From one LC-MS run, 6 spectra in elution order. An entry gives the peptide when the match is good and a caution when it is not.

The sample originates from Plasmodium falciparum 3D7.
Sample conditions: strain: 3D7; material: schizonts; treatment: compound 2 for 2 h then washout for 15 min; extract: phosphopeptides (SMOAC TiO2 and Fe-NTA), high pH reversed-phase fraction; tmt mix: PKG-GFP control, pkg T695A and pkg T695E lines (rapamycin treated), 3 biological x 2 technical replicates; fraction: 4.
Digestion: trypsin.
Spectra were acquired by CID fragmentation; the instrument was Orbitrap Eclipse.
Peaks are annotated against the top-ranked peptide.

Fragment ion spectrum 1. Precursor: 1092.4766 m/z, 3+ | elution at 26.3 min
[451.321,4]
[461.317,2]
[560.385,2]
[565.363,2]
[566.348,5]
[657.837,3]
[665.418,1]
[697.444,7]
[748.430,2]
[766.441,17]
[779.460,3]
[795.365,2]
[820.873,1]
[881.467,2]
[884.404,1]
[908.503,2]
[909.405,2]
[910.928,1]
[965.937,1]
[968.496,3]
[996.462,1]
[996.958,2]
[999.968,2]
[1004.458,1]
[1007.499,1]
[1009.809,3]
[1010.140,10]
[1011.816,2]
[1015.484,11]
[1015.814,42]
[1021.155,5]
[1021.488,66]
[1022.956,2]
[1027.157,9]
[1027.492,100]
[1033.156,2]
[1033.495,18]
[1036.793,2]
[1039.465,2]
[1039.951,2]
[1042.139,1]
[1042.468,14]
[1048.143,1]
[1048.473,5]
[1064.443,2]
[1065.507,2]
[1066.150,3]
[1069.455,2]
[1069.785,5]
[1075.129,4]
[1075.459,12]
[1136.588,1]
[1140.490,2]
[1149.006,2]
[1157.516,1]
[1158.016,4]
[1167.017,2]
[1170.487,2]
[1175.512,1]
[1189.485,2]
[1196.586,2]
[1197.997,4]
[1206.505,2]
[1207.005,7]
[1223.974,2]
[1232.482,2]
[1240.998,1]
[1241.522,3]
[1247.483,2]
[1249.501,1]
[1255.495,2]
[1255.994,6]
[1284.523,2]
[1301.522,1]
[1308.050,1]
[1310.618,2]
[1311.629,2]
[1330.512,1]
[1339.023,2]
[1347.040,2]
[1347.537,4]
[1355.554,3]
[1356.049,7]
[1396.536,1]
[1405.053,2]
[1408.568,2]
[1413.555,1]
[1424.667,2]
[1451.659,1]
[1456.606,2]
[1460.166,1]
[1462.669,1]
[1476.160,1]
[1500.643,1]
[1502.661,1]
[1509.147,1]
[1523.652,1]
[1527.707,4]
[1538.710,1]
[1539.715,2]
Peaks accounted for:
y1: 451.321
y2: 565.363
y4: 766.441
y5: 881.467
y6: 968.496
y8: 1196.586
y9: 1310.618
y10: 1424.667
y11: 1538.710
b1: 461.317
b2: 560.385
b3: 697.444
b18++: 1255.495
y4-H2O: 748.430
y7-NH3: 1065.507
y19-H3PO4++: 1240.998
b17-H3PO4++: 1149.006
b18-H3PO4++: 1206.505
b20-H2O++: 1347.040
y9 isotope: 1311.629
b20-H2O++ isotope: 1347.537
y11 isotope: 1539.715
Peptide call: (tmtpro)-RVHSNSS(ph)NY(ph)NNNNNNNSDSNNK(tmtpro)
Chance of being right: 50%
Close rivals: (tmtpro)-RVHSNS(ph)SNY(ph)NNNNNNNSDSNNK(tmtpro) (prob. 20%); (tmtpro)-RVHSNS(ph)S(ph)NYNNNNNNNSDSNNK(tmtpro) (prob. 15%); (tmtpro)-RVHS(ph)NSS(ph)NYNNNNNNNSDSNNK(tmtpro) (prob. 5%)
Localization is not certain.
Species: Plasmodium falciparum

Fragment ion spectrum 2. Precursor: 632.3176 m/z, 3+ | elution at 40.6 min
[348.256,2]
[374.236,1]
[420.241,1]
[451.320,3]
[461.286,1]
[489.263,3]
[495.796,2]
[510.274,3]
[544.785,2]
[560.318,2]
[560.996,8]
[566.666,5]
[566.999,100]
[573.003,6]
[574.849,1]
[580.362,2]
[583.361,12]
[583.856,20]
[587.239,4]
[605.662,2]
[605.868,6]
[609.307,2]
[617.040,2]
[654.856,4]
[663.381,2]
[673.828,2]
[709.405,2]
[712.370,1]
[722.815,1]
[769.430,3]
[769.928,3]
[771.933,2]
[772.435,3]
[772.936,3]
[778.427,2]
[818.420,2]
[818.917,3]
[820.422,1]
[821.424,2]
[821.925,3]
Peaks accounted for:
y1: 451.320
y2: 580.362
y3: 709.405
y5++: 654.856
y6++: 712.370
b2: 587.239
b3++: 510.274
b6++: 722.815
y4-H3PO4: 778.427
y5-H3PO4++: 605.868
y6-H3PO4++: 663.381
b2-H3PO4: 489.263
b3-H3PO4++: 461.286
b4-H3PO4++: 544.785
b5-H3PO4++: 609.307
b6-H3PO4++: 673.828
Peptide call: (tmtpro)-S(ph)DK(tmtpro)S(ph)EEK(tmtpro)
Chance of being right: 99%
Precursor mass error: +0.1 ppm
Species: Plasmodium falciparum
Residues whose order the peaks leave open: none

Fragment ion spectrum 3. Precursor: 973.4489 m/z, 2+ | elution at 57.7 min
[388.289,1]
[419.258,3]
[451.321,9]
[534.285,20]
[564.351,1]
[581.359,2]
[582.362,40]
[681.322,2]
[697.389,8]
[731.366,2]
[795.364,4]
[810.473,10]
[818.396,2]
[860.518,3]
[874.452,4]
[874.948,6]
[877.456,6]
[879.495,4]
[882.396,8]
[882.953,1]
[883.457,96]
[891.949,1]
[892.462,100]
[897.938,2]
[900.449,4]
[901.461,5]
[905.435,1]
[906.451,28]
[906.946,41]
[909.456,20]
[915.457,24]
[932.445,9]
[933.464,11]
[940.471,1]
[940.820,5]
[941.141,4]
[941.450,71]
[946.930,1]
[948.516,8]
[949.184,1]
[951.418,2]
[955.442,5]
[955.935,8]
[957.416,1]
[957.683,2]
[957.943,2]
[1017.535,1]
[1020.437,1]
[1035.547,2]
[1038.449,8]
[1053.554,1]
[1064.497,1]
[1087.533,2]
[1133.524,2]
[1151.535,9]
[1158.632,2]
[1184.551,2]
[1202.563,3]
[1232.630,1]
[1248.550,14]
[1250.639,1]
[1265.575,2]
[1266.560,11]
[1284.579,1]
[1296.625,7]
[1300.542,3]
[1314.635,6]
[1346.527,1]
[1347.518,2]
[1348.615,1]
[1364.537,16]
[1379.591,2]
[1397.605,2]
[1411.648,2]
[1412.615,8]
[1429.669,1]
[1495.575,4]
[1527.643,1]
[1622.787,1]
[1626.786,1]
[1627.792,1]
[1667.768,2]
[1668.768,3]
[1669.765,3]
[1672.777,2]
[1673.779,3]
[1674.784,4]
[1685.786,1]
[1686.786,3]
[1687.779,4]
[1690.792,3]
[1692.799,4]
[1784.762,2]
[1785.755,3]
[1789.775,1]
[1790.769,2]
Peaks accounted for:
y1: 451.321
y2: 582.362
y3: 697.389
y4: 810.473
y6: 1064.497
y7: 1151.535
y8: 1265.575
y9: 1412.615
y10: 1527.643
b1: 419.258
b2: 534.285
b3: 681.322
b4: 795.364
b5: 882.396
b9: 1364.537
b10: 1495.575
y2-H2O: 564.351
y5-H3PO4: 879.495
y7-H3PO4: 1053.554
y7-H2O: 1133.524
y8-NH3: 1248.550
y9-H3PO4: 1314.635
y9-CH4SO: 1348.615
y10-H3PO4: 1429.669
b4-CH4SO: 731.366
b5-CH4SO: 818.396
b6-CH4SO: 905.435
b6-H2O: 951.418
b7-H3PO4: 1038.449
b9-H3PO4: 1266.560
b9-CH4SO: 1300.542
b9-H2O: 1346.527
b9-NH3: 1347.518
b10-H3PO4: 1397.605
parent-CH4SO++: 941.450
Peptide call: (tmtpro)-NDM(ox)NSSS(ph)LDMK(tmtpro)
Chance of being right: 75%
Close rivals: (tmtpro)-NDM(ox)NSS(ph)SLDMK(tmtpro) (prob. 20%)
Localization is not certain.
Species: Plasmodium falciparum

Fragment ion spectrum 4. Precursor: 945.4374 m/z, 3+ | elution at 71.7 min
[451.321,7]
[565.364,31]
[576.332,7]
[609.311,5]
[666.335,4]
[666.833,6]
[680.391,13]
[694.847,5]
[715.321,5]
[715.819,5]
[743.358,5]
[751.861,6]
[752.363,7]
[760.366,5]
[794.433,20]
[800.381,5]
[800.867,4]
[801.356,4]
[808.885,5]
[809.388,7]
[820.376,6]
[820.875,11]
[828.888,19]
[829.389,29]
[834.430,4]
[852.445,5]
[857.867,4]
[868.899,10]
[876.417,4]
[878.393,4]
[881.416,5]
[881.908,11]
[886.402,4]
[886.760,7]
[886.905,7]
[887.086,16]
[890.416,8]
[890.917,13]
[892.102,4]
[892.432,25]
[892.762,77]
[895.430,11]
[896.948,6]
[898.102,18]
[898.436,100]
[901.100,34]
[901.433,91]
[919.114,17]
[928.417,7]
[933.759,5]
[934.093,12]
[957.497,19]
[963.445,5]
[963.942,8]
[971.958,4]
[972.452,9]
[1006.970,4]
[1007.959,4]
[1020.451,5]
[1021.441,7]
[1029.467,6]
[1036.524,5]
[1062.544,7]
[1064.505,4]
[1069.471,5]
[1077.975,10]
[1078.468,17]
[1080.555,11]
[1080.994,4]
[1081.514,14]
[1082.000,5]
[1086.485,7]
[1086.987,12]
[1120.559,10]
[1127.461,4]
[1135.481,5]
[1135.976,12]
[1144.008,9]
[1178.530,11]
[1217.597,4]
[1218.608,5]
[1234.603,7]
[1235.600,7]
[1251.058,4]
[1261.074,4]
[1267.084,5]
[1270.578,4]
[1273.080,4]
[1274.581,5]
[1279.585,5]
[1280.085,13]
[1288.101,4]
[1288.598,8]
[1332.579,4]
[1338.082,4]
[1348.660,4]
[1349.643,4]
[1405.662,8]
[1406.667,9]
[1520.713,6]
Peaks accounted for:
y1: 451.321
y2: 565.364
y3: 680.391
y4: 794.433
y5: 957.497
y6: 1120.559
y7: 1234.603
y8: 1348.660
y9: 1405.662
y10++: 760.366
y11++: 828.888
y12++: 886.402
y15++: 1080.994
b7: 1178.530
b9++: 715.321
b12++: 857.867
b16++: 1135.481
y11-NH3++: 820.376
b3-H3PO4: 576.332
b5-H3PO4: 852.445
b7-H3PO4: 1080.555
b8-H3PO4++: 609.311
b9-H3PO4++: 666.335
b10-H3PO4++: 694.847
b11-H3PO4++: 751.861
b12-H3PO4++: 808.885
b13-H3PO4++: 890.416
b14-H3PO4++: 971.958
b16-H3PO4++: 1086.485
b9-H3PO4++ isotope: 666.833
b9++ isotope: 715.819
b11-H3PO4++ isotope: 752.363
b12-H3PO4++ isotope: 809.388
y11-NH3++ isotope: 820.875
y11++ isotope: 829.389
y12++ isotope: 886.905
b13-H3PO4++ isotope: 890.917
b16-H3PO4++ isotope: 1086.987
b16++ isotope: 1135.976
y7 isotope: 1235.600
y9 isotope: 1406.667
Peptide call: (tmtpro)-TTS(ph)FELDHNGNNYYNDNK(tmtpro)
Chance of being right: 60%
Close rivals: (tmtpro)-TT(ph)SFELDHNGNNYYNDNK(tmtpro) (prob. 20%); (tmtpro)-T(ph)TSFELDHNGNNYYNDNK(tmtpro) (prob. 15%)
Localization is not certain.
Species: Plasmodium falciparum

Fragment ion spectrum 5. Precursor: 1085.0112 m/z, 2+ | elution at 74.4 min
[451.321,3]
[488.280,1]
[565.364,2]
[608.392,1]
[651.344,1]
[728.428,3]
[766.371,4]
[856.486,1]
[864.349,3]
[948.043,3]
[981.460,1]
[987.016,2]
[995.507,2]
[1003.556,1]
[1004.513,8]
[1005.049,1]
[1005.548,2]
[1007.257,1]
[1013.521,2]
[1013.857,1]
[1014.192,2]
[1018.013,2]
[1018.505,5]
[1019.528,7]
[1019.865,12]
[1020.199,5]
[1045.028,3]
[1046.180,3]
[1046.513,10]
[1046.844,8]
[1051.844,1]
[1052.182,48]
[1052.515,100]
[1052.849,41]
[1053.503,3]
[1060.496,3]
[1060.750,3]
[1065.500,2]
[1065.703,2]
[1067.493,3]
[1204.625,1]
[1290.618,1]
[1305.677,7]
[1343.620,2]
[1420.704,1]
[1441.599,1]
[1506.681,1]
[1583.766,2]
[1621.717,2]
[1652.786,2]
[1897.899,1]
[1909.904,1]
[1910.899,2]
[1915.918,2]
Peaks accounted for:
y1: 451.321
y2: 565.364
y3: 728.428
y4: 856.486
y5: 1003.556
y7: 1204.625
y8: 1305.677
y9: 1420.704
y10: 1583.766
b4: 864.349
b9: 1441.599
y11-H3PO4: 1652.786
b2-H3PO4: 488.280
b3-H3PO4: 651.344
b4-H3PO4: 766.371
b6-H3PO4: 981.460
b9-H3PO4: 1343.620
b10-H3PO4: 1506.681
Peptide call: (tmtpro)-NS(ph)YDTNSFQYNK(tmtpro)
Chance of being right: 90%
Precursor mass error: +0.3 ppm
Species: Plasmodium falciparum
Residues whose order the peaks leave open: N1-S2, N6-S7

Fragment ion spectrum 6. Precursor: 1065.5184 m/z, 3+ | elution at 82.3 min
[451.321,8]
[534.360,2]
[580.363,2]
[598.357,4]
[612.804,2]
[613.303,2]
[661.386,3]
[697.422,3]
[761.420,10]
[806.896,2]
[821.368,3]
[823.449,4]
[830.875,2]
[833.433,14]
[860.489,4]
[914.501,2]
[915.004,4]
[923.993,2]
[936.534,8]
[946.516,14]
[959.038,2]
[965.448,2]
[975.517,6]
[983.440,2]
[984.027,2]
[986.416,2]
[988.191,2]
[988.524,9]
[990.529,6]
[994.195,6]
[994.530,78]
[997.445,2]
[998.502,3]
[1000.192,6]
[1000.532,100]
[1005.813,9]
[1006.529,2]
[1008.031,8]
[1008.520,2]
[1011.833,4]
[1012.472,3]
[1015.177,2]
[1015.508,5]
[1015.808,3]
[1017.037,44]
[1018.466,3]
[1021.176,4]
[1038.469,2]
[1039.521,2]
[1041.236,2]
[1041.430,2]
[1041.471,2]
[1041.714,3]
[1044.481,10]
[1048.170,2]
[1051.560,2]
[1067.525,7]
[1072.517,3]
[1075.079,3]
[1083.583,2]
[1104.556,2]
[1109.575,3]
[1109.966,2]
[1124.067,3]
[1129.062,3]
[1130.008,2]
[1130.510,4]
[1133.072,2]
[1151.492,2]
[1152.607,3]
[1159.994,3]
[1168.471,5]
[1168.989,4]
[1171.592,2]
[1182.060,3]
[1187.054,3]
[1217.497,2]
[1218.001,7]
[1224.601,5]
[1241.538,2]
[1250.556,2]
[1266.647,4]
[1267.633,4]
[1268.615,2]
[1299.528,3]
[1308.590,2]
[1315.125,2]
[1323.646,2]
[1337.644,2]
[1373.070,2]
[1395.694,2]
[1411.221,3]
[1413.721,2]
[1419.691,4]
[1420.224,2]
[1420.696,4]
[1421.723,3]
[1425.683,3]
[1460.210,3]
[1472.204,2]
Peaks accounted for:
y1: 451.321
y2: 580.363
y4: 823.449
y5: 936.534
y6: 1051.560
y7: 1152.607
y8: 1266.647
y9: 1395.694
y10++: 914.501
b3: 661.386
b5: 833.433
b6: 946.516
b14++: 1130.008
y17-H2O++: 1315.125
y10++ isotope: 915.004
b14++ isotope: 1130.510
Peptide call: (tmtpro)-ENIGDIS(ph)S(ph)SK(tmtpro)ENTDINEEK(tmtpro)
Chance of being right: 30%
Close rivals: (tmtpro)-ENIGDIS(ph)SS(ph)K(tmtpro)ENTDINEEK(tmtpro) (prob. 30%); (tmtpro)-ENIGDISS(ph)S(ph)K(tmtpro)ENTDINEEK(tmtpro) (prob. 30%)
Localization is not certain.
Species: Plasmodium falciparum